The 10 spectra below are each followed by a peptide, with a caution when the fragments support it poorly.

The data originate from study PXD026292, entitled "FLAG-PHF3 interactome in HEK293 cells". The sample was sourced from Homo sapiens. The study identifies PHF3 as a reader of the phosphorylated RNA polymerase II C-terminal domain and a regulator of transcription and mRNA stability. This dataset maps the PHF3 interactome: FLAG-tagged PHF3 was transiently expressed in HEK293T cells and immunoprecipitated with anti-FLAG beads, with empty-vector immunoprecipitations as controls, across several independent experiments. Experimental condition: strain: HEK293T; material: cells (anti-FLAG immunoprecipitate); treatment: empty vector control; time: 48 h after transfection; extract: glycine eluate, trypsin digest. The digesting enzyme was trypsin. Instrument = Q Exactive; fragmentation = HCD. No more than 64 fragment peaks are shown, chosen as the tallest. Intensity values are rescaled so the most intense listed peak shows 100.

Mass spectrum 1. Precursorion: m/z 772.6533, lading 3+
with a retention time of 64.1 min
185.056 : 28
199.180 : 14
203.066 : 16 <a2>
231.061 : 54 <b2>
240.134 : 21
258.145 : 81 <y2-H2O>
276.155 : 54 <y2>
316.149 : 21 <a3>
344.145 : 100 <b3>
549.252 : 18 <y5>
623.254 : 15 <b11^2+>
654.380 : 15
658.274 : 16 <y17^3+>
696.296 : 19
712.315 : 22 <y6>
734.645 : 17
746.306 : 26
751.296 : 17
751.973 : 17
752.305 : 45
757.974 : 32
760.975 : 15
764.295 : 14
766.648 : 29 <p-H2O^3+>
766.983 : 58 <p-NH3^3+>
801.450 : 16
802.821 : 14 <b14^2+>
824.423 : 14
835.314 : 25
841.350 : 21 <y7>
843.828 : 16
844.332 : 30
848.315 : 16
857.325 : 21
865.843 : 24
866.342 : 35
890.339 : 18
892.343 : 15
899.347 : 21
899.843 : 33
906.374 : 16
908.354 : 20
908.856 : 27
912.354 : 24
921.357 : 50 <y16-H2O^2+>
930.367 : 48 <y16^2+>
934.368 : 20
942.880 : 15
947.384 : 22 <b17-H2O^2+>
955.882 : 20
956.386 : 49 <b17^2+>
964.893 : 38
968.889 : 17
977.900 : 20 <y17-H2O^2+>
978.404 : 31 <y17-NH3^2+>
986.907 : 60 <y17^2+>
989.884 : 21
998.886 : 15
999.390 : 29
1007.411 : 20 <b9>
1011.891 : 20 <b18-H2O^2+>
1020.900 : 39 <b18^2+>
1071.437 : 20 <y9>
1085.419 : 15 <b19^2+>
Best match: DDIIENAPTTHTEEYSGEEK + a calcium ion in place of two protons (+37.947 Da) (site open)
Confidence in the match: 0.90
Measured neutral mass: 2314.938 Da

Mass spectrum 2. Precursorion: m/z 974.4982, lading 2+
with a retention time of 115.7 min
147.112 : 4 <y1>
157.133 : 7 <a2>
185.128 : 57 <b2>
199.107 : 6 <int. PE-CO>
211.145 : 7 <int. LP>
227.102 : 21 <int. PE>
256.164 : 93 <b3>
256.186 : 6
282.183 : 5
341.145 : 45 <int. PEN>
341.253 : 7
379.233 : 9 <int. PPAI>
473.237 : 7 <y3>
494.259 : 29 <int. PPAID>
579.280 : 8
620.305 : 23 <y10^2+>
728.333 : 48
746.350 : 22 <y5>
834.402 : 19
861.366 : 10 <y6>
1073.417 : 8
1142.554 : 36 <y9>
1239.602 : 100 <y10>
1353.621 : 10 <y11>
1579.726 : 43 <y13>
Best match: LAALPENPPAIDW[Oxidation]AYYK
Confidence in the match: 0.75
Measured neutral mass: 1946.982 Da

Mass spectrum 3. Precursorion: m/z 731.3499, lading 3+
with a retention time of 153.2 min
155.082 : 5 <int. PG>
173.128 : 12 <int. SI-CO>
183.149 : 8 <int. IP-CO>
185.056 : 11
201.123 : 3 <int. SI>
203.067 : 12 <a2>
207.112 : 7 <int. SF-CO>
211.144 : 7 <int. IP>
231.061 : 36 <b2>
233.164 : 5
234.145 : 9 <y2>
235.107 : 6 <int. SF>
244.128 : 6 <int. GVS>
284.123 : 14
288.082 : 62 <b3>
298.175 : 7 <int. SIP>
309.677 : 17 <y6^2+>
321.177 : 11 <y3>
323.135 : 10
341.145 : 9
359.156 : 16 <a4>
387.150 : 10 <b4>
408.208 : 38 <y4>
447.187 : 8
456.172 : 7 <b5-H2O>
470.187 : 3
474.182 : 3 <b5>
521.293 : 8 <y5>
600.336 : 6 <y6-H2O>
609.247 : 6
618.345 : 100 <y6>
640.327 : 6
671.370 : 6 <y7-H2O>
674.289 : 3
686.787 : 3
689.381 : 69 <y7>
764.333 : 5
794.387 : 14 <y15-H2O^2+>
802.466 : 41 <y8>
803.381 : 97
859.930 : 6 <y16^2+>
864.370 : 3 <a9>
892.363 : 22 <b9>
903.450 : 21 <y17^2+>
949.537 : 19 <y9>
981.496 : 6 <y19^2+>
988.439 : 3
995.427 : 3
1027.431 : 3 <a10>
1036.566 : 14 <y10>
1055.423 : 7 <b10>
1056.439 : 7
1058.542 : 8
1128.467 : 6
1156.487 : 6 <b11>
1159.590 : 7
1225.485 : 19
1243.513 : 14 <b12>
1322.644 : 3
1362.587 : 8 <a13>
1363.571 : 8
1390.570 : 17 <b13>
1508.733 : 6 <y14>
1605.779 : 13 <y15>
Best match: DDGVSIPGEYTSFLAPISSSK with a sodium ion in place of a proton (+21.982 Da) (unlocalised)
Confidence in the match: 0.90
Measured neutral mass: 2191.028 Da

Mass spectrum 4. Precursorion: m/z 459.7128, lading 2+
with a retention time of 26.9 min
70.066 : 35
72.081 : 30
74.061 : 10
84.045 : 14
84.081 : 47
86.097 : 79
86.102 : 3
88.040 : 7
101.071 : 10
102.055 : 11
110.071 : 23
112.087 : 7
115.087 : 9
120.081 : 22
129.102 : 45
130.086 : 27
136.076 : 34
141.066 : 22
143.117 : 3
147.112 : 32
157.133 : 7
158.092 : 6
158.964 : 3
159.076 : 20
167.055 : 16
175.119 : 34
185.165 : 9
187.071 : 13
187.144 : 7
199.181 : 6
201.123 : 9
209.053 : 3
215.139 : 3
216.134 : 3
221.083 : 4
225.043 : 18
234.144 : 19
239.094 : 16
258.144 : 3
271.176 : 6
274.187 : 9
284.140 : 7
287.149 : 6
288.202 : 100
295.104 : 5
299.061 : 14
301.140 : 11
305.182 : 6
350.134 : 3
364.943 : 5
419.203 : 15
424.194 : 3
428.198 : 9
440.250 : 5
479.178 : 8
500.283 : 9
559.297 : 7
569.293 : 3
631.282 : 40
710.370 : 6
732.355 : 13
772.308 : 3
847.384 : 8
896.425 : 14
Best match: unassigned
Measured neutral mass: 917.411 Da

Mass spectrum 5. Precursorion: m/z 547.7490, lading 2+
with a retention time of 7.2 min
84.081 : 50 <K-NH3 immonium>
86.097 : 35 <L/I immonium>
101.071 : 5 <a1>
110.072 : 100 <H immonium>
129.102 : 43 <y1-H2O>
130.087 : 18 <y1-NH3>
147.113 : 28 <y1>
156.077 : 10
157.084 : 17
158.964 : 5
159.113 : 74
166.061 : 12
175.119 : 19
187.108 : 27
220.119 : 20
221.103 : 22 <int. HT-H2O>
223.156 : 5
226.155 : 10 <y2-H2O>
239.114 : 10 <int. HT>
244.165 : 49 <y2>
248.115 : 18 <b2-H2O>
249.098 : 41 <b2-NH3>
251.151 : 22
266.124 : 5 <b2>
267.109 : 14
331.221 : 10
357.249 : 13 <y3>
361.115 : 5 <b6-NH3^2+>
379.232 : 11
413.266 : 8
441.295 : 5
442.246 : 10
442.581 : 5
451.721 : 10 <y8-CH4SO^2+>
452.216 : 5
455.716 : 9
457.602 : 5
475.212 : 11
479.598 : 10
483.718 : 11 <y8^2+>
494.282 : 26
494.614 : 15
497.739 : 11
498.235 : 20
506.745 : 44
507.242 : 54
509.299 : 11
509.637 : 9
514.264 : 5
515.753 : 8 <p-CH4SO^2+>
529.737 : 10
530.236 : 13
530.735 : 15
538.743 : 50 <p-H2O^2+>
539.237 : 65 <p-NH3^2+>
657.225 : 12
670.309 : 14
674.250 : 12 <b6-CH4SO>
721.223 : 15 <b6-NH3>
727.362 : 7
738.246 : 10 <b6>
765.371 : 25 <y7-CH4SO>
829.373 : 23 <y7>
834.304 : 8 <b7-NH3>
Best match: QHTSM[Oxidation]DLPK with a sodium ion in place of a proton (+21.982 Da); the site is not settled
Confidence in the match: 0.90
Measured neutral mass: 1093.483 Da

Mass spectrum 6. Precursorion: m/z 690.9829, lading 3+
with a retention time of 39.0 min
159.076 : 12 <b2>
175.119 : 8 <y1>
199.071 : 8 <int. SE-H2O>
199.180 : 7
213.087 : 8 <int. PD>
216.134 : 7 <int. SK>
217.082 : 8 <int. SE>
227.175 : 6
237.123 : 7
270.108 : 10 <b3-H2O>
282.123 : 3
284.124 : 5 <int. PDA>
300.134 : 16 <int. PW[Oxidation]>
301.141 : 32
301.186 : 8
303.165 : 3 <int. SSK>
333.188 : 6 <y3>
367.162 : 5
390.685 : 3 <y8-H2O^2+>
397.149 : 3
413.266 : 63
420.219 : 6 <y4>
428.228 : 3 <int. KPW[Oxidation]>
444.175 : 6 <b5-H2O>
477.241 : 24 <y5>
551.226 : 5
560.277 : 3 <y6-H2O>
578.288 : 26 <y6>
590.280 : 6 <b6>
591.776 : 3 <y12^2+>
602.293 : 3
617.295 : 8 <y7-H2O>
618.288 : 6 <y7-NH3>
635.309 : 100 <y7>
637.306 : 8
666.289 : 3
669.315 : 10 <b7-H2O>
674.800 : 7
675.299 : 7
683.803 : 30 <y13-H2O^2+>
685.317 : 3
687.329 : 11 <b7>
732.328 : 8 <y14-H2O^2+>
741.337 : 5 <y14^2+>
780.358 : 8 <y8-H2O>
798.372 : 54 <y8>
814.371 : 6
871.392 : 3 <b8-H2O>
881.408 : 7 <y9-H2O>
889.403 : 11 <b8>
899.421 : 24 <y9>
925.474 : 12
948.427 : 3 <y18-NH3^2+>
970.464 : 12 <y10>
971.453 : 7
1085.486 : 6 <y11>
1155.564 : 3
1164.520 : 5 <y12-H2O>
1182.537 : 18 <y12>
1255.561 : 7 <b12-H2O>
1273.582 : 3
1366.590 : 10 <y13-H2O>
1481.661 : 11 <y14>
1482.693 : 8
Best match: ASESSKPW[Oxidation]PDATYGTGSASR
Confidence in the match: 0.75
Measured neutral mass: 2069.927 Da

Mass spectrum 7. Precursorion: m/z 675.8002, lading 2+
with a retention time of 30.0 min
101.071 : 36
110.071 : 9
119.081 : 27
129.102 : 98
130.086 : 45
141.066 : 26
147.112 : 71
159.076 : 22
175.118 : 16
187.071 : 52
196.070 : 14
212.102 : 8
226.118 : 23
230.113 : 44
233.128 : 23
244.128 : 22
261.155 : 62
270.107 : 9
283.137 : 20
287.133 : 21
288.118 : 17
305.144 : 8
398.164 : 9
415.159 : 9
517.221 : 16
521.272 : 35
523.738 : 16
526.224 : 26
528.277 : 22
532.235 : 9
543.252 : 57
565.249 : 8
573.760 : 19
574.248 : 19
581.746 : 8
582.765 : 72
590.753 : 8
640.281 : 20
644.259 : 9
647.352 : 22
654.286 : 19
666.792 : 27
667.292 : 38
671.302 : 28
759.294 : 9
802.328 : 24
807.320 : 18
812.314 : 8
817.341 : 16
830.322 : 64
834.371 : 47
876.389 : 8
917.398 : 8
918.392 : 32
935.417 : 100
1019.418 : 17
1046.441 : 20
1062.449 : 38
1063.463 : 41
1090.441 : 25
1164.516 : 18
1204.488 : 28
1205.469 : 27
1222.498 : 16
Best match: unidentified
Measured neutral mass: 1349.586 Da

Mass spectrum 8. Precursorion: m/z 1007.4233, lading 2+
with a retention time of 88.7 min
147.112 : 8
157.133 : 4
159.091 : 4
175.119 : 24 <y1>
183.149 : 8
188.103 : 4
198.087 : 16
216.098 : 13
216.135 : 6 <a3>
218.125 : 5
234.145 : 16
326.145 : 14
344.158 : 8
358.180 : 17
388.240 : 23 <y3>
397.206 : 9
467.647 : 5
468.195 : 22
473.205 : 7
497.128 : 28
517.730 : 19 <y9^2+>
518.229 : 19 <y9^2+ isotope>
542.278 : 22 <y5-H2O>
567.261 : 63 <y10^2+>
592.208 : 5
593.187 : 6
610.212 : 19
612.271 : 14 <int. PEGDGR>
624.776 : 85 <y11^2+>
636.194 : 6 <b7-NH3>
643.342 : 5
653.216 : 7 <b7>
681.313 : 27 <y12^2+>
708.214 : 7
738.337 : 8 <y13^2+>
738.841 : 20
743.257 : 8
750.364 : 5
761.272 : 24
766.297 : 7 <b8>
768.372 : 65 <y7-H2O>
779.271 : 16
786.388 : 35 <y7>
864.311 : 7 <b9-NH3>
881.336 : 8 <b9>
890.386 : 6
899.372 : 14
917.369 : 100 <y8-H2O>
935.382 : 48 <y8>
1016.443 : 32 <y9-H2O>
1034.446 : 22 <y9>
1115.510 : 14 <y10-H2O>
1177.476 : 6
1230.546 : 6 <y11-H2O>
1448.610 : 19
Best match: GVSGSC[Trioxidation]NIDVVC[Methylthio]PEGDGRR
Confidence in the match: 0.80
Measured neutral mass: 2012.832 Da

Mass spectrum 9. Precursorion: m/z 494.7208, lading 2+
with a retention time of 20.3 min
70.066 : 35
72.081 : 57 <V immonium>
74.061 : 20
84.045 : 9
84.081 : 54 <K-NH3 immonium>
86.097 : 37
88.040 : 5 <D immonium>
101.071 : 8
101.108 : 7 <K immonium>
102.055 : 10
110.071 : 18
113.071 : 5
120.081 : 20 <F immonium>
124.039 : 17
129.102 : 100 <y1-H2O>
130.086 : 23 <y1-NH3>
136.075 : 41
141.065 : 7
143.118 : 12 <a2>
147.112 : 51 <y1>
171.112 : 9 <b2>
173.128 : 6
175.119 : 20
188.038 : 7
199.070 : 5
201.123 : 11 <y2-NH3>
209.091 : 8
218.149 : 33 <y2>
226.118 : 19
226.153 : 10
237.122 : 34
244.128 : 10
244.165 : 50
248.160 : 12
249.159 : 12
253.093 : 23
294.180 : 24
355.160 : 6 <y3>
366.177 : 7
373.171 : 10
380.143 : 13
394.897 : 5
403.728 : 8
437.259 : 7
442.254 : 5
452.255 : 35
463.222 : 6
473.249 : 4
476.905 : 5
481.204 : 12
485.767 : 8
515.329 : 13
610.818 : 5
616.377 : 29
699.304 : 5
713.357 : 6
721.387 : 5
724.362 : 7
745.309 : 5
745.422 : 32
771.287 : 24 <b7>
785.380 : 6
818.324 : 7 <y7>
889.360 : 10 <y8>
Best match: VADNSFDAK + a sodium ion in place of a proton (+21.982 Da) (site open)
Confidence in the match: 0.90
Measured neutral mass: 987.427 Da

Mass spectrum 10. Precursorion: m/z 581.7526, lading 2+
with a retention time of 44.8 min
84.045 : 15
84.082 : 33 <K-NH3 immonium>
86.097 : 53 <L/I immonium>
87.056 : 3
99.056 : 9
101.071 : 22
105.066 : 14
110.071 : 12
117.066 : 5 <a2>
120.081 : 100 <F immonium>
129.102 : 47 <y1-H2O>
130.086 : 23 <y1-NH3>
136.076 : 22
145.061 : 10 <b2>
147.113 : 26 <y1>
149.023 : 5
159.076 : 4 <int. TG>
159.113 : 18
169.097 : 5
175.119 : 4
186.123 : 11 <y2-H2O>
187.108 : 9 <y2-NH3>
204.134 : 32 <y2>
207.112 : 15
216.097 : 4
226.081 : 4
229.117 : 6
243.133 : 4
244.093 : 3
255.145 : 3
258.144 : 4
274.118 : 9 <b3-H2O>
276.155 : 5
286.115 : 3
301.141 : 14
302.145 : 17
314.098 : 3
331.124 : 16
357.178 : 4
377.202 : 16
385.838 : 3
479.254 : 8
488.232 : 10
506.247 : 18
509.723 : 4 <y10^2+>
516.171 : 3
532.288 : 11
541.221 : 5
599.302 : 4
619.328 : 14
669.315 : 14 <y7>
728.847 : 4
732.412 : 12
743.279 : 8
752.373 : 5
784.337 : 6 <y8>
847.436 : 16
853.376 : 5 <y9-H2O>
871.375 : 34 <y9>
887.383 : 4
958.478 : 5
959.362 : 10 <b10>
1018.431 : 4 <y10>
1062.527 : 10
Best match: GSFSDTGLGDGK with a sodium ion in place of a proton (+21.982 Da) (unlocalised)
Confidence in the match: 0.90
Measured neutral mass: 1161.491 Da